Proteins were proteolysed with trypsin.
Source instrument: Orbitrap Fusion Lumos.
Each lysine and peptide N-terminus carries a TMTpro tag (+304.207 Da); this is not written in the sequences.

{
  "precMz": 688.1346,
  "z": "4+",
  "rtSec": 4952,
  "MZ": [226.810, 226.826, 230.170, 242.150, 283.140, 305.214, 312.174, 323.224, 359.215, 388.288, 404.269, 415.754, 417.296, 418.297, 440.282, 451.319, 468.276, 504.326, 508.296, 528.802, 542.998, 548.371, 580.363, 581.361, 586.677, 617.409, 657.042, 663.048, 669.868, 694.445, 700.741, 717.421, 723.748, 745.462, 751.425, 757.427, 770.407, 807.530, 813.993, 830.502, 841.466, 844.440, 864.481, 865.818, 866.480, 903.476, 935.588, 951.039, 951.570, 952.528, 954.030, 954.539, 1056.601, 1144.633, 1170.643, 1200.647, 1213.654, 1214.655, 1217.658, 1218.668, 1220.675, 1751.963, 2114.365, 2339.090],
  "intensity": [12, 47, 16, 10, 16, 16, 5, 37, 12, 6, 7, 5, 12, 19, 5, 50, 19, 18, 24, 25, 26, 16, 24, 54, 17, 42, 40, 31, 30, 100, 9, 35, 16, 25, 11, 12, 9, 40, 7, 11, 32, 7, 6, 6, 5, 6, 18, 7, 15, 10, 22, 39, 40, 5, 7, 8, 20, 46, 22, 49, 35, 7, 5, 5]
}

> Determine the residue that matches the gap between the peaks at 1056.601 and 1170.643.
The distance between the peaks is 114.042, which fits the residue mass of asparagine (N), 114.043.

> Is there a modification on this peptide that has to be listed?
No modifications to list.

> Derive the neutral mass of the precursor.
2748.509 Da, the result of (m/z minus 1.00728) times 4.

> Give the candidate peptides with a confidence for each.
YLLLQQFSNPANPEIHEK, probability 99%

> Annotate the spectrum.
y_1 (451.319), y_2 (580.363), y_3 (717.421), y_3^2 (359.215), y_4 (830.502), y_4^2 (415.754), y_6 (1056.601), y_6^2 (528.802), y_7 (1170.643), y_9^2 (669.868), y_11^2 (770.407), b_1 (468.276), b_2 (581.361), b_3 (694.445), b_4 (807.530), b_5 (935.588), a_1 (440.282), int. NPA (283.140), whole tag (305.214)

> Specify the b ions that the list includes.
b1, b2, b3, b4 and b5.

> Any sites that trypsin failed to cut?
Count: 0.